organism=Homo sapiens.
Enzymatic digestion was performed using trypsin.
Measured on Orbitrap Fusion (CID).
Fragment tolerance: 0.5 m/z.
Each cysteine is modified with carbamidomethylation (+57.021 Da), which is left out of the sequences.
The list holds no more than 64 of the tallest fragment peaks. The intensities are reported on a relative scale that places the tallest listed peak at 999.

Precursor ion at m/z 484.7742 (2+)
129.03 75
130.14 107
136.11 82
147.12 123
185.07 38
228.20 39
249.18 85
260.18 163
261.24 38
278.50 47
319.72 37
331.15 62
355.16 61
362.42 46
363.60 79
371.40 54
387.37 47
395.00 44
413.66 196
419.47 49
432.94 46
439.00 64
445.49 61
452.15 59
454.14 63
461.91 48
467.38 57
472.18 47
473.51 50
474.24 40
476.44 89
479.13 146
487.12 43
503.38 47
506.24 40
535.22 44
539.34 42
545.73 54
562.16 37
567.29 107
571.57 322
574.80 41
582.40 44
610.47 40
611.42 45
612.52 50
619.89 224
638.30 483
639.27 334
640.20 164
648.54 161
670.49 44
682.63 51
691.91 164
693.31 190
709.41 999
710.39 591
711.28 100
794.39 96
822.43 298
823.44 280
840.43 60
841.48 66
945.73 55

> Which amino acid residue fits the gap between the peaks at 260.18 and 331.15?
Subtraction gives 70.97, which matches the residue mass of alanine (A) (71.04).

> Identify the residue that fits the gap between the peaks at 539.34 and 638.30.
The distance between the peaks is 98.96, which fits the residue mass of valine (V), 99.07.

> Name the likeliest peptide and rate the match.
EQPPSVALK (fairly high, 95%)

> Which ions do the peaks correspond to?
b7 = 709.41 | b7 13C = 710.39 | b6 = 638.30 | b8 = 822.43 | y2 = 260.18 | y1 = 147.12 | y1-NH3 = 130.14 | a8 = 794.39 | y1-H2O = 129.03 | y3 = 331.15 | b3 = 355.16 | b4 = 452.15 | b5 = 539.34